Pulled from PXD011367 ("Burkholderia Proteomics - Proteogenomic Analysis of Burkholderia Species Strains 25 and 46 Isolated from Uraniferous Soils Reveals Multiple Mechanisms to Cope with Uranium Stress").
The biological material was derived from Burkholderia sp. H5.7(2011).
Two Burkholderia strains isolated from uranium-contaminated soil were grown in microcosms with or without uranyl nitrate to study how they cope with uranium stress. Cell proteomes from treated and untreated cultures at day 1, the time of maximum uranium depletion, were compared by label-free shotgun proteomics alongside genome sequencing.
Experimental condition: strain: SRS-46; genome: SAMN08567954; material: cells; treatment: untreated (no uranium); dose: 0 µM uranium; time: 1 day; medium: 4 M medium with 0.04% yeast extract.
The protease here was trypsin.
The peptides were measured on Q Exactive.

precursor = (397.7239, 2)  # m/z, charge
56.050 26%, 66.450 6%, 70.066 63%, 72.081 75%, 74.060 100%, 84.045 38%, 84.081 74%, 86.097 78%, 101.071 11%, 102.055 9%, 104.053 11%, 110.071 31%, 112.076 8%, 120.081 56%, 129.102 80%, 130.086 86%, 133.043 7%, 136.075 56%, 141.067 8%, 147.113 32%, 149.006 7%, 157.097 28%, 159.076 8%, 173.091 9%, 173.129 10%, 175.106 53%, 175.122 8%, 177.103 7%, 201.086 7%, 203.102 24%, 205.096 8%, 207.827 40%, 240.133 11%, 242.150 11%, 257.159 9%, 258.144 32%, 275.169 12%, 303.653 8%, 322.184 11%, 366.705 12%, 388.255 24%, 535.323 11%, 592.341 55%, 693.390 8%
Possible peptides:
1. TTGFLQK 99%
Elemental formula: C36H59N9O11 | Monoisotopic mass: 793.4334 Da | Precursor mass error: -0.2 ppm | Intensity explained: 65% | Bond coverage: 6 of 6 | Order not fixed by the main ion series: none
Explained peaks:
74.06 a1
84.05 imm Q-NH3
84.08 imm K-NH3
86.10 imm L/I
101.07 imm Q
120.08 imm F
129.10 y1-H2O
130.09 y1-NH3
141.07 int(TG-H2O)
147.11 y1
159.08 int(TG)
175.11 a2
177.10 int(GF-CO)
203.10 b2
205.10 int(GF)
242.15 int(LQ)
257.16 y2-H2O
258.14 y2-NH3
275.17 y2
388.26 y3
535.32 y4
592.34 y5
693.39 y6